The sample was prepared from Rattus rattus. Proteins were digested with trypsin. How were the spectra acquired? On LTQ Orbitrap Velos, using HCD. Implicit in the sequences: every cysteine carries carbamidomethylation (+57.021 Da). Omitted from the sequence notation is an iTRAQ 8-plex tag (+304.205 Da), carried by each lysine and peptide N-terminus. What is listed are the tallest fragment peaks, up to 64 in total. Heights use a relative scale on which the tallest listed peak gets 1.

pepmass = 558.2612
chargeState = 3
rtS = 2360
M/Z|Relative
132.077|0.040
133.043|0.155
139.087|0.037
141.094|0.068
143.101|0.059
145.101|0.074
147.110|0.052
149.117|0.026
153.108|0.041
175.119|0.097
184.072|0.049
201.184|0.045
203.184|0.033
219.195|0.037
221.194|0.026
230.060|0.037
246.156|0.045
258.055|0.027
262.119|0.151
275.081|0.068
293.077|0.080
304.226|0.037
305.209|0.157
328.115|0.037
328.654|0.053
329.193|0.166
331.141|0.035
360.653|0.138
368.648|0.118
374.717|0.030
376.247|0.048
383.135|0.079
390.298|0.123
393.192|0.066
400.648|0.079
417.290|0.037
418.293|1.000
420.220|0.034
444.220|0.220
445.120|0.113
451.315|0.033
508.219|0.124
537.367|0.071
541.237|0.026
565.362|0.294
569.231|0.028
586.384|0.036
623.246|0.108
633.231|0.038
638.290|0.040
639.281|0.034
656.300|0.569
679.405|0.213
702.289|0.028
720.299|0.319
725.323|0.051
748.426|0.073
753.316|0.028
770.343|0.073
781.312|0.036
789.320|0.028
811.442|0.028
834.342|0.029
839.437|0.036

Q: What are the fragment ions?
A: 175.119 y1; 246.156 y2; 393.192 y3; 508.219 y4; 623.246 y5; 720.299 y6; 360.653 y6(2+); 834.342 y7; 418.293 b1; 565.362 b2; 679.405 b3; 839.437 b4; 329.193 y3-CH4SO; 444.220 y4-CH4SO; 656.300 y6-CH4SO; 702.289 y6-H2O; 328.654 y6-CH4SO(2+); 770.343 y7-CH4SO; 390.298 a1; 537.367 a2; 811.442 a4; 262.119 internal FN; 275.081 internal NC; 328.115 internal PDD; 133.043 imm C(cam); 305.209 whole tag

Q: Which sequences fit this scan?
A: IFNCNPDDM(+15.99)AR
Confidence: 99%

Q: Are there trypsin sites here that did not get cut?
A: No.